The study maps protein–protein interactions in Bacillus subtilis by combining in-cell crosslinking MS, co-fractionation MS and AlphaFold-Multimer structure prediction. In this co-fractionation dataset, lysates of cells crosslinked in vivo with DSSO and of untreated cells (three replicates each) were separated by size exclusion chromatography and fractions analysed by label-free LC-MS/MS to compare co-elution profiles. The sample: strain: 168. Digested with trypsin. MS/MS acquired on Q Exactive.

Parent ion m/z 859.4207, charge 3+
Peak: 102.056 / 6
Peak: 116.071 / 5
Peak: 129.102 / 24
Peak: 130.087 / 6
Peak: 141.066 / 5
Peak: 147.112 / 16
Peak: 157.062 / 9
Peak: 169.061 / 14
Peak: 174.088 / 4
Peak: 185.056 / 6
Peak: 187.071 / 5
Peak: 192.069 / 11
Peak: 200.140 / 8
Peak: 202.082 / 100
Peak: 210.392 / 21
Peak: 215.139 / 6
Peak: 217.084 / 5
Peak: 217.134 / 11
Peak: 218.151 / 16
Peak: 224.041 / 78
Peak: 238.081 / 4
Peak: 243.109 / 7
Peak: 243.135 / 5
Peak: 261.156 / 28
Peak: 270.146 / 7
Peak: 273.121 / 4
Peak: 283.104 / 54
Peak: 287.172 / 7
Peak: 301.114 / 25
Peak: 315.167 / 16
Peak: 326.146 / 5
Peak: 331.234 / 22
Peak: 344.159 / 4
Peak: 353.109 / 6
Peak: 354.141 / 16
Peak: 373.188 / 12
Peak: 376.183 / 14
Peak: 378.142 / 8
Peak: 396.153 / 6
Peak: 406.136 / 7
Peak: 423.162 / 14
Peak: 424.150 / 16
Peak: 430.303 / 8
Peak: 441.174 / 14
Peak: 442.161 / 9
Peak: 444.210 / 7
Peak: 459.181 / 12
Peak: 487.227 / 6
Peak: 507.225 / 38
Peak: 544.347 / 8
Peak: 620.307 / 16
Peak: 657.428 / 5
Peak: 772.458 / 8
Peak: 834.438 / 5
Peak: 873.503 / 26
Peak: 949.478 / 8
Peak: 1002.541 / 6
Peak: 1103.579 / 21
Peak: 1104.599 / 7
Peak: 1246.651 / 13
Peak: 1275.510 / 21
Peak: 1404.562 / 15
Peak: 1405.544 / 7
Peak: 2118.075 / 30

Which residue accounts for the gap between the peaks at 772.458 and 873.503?
Observed difference: 101.045. Matching residue: threonine (T). Residue mass: 101.048.

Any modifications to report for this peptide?
Yes. Modification entry: methylation on E13.

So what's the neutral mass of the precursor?
The neutral mass is 2575.240 Da, from (m/z − 1.00728) × 3.

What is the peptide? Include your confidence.
EGNASPFQNKQEE[Methyl]TETDLNVLAK
Match probability: 0.85
Other candidates: -

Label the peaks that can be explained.
a1 (102.056); y1-H2O (129.102); y1-NH3 (130.087); y1 (147.112); b2-H2O (169.061); b2 (187.071); y2-H2O (200.140); y2 (218.151); GNA internal (243.109); a3 (273.121); b3-H2O (283.104); b3 (301.114); y3 (331.234); b4-H2O (354.141); PFQ internal (373.188); y4 (430.303); b5-H2O (441.174); b5-NH3 (442.161); TDLN internal (444.210); b5 (459.181); PFQN internal (487.227); y5 (544.347); y6 (657.428); y7 (772.458); y8 (873.503); y9 (1002.541); y10 (1103.579); y11 (1246.651); y18 (2118.075)

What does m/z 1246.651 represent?
m/z 1246.651 is y11: the last 11 residues (ETETDLNVLAK), charge 1+.

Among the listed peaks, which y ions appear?
y1, y2, y3, y4, y5, y6, y7, y8, y9, y10, y11 and y18.